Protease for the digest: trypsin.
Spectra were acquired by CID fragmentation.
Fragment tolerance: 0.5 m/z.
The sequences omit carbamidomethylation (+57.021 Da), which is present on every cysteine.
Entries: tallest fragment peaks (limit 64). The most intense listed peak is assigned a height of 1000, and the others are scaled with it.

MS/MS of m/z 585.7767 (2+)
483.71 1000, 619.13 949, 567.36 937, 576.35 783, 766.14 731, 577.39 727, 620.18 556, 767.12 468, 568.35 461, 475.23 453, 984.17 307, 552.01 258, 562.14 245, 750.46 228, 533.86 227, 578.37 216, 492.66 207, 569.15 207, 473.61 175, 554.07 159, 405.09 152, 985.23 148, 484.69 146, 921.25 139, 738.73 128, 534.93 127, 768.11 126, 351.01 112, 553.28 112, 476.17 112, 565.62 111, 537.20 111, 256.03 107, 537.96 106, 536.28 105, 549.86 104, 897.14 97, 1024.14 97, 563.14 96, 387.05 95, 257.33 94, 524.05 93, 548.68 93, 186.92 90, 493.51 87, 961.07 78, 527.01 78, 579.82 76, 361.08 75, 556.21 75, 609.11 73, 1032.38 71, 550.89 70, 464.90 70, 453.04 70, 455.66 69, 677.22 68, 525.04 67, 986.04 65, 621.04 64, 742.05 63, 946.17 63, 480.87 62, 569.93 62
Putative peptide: VSSMFGGTQEK
P(correct): 99%
Not ruled out: n/a
Chemical formula: C49H79N13O18S
Monoisotopic mass: 1169.5387 Da
Share of listed intensity explained: 43%
Backbone bonds with an ion: 7 of 10
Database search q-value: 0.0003
Neutral mass: 1169.539 Da
Identified fragments: 562.14 -> y5, 619.13 -> y6, 766.14 -> y7, 897.14 -> y8, 984.17 -> y9, 492.66 -> y9++, 536.28 -> y10++, 186.92 -> b2, 405.09 -> b4, 552.01 -> b5, 609.11 -> b6, 1024.14 -> b10, 483.71 -> y9-H2O++, 527.01 -> y10-H2O++, 256.03 -> b3-H2O, 524.05 -> a5, 387.05 -> b4-H2O or y3-NH3, 576.35 -> parent-H2O++, 563.14 -> y5 isotope, 985.23 -> y9 isotope